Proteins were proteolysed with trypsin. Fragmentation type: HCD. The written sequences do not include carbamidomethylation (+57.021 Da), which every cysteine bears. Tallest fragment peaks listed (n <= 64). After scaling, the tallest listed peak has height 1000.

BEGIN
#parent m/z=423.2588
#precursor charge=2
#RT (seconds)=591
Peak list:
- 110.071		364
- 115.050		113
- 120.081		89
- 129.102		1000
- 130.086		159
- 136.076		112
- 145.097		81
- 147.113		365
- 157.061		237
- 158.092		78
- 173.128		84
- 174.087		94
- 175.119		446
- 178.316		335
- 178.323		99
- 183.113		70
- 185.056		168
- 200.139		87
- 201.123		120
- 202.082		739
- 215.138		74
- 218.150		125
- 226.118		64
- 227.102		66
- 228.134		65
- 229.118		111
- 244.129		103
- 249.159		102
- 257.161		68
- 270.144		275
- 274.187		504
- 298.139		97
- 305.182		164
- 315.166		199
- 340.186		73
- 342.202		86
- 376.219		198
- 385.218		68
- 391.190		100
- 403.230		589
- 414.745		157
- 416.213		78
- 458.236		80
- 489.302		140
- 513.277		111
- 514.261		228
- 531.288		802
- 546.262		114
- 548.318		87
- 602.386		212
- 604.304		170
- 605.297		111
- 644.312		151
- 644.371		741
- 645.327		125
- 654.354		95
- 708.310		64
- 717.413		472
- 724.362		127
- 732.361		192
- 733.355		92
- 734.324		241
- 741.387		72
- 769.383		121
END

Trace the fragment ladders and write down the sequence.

At charge 2+, a precursor m/z of 423.2588 gives a neutral mass of 844.503 Da.

From the C-terminus, the y series, with water plus one proton (19.018) as its origin:
y1 147.113: +128.095 = K
y2 218.150: +71.037 = A
y3 305.182: +87.032 = S
y4 376.219: +71.037 = A
y5 489.302: +113.083 = L/I
y6 602.386: +113.084 = L/I
y7 717.413: +115.027 = D
The gap from the last y ion to the whole peptide (MH+) is 128.10, which corresponds to K

Matched to KDLLASAK, 844.502 Da calc. Telling L from I takes more than these masses.

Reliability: confident
Interpreted peaks:
129.102	y1-H2O
717.413	y7
147.113	y1
602.386	y6
376.219	y4
305.182	y3
130.086	y1-NH3
414.745	precursor-NH3(2+)
489.302	y5
218.150	y2
201.123	y2-NH3
244.129	b2
200.139	y2-H2O
340.186	b3-NH3
227.102	b2-NH3
226.118	b2-H2O